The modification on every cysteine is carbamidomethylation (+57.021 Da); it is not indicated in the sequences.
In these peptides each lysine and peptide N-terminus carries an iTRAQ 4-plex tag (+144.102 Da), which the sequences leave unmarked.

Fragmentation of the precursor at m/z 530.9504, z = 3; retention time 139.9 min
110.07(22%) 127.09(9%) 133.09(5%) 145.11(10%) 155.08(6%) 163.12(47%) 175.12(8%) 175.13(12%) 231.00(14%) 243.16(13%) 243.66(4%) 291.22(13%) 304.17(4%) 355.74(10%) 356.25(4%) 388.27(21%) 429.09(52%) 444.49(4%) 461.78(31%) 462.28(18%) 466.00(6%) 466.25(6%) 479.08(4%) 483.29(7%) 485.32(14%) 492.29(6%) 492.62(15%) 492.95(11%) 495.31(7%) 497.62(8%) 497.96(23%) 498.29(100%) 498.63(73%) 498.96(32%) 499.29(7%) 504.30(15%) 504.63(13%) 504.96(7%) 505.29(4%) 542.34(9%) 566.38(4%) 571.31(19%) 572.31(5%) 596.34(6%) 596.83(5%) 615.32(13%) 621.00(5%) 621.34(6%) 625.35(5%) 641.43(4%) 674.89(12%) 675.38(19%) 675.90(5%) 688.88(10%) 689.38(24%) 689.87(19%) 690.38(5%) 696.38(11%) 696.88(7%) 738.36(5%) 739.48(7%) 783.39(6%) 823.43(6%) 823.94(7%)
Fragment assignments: y1 = 175.13, y7++ = 355.74, b2 = 388.27, b4 = 542.34, b6 = 696.38, b5-H2O = 621.34, y4++ or b3++ = 243.16, y4 or b3 = 485.32
Top candidate: WGPGPGGAGGAPRPGR 80% or other 20%

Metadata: The sample originates from Homo sapiens. Quantitative phosphoproteomics comparing a metastatic clone of the colorectal cancer cell line HCT116 with its non-metastatic parent clone. Experimental condition: strain: HCT116; material: cells; extract: IMAC phosphopeptide enrichment; itraq mix: metastatic clone (116, 117) and non-metastatic parent clone (114, 115). Enzyme: trypsin. Data were collected on LTQ Orbitrap Velos. Fragment masses are of low resolution, good to about 0.5 m/z.